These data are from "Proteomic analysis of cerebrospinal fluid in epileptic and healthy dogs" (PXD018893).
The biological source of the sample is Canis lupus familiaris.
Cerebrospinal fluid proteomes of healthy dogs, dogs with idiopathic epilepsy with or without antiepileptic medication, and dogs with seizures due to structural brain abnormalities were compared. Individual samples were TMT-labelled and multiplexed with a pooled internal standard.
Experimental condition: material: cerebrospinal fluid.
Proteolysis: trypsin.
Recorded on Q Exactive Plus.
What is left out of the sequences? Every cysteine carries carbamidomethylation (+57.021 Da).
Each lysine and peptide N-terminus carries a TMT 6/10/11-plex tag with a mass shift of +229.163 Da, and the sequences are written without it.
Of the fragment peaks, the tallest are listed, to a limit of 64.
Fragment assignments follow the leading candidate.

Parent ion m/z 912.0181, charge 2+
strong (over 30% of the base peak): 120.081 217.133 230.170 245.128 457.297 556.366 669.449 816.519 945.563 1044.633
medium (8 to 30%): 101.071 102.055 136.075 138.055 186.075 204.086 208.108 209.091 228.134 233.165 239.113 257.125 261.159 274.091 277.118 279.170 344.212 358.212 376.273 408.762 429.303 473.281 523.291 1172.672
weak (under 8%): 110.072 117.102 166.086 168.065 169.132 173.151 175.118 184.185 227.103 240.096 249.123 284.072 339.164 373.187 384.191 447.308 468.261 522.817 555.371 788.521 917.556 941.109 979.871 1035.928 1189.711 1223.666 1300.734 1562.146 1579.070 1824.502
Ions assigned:
166.086: y1 +F
279.170: y2 +L
523.291: y4 +PF
344.212: b1 +N
457.297: b2 +L
556.366: b3 +V
669.449: b4 +I
816.519: b5 +F
945.563: b6 +E
1044.633: b7 +V
1300.734: b9 +QQ
261.159: y2-H2O
429.303: a2
788.521: a5
217.133: int PF-CO
228.134: int VQ
245.128: int PF
249.123: int FE-CO
257.125: int QQ
277.118: int FE
358.212: int PFL
373.187: int QPF
101.071: imm Q
102.055: imm E
120.081: imm F
230.170: tag ion
Putative peptide: NLVIFEVQQPFLF
Probability: 0.99
Modified residues: only the fixed ones
Precursor mass error: -0.9 ppm
Explained intensity: 73%
Backbone bonds with an ion: 10 of 12
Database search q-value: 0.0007
Protein match: Serpin family G member 1 (SERPING1, A0A8P0NZC4)
Organism: Canis lupus
Order taken from the database: P10-F11